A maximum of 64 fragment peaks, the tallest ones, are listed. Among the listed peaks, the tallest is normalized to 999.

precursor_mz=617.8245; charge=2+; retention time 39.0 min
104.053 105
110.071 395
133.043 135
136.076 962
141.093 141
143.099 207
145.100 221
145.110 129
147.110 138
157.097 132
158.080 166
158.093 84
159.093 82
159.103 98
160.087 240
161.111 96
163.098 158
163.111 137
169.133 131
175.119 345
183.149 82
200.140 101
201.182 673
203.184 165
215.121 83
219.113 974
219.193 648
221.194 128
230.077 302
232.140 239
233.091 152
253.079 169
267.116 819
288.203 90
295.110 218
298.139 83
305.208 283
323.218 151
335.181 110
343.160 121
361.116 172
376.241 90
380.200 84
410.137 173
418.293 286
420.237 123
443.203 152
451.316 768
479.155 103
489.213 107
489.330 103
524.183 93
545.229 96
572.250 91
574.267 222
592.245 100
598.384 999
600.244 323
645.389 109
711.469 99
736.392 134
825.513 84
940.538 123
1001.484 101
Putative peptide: YMDNIFK(+304.21)
Confidence: confident, 98%
Competing matches: none
PTMs: an iTRAQ 8-plex tag on K7 | Backbone bonds with an ion: 5 of 6 | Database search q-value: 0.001 | Residues whose order the peaks leave open: Y1-M2
Annotated peaks: M immonium (104.05); Y immonium (136.08); a2 (267.12); b2 (295.11); internal DNI (343.16); internal MDN (361.12); b3 (410.14); y1 (451.32); b4 (524.18); y2 (598.38); y3 (711.47); y4 (825.51); y5 (940.54)

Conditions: The sample was prepared from Penaeus vannamei. Conditions of this sample: material: hepatopancreas; treatment: white spot syndrome virus infection; time: 12 h post infection. The peptides come from proteins digested with trypsin. MS/MS acquired on Q Exactive HF.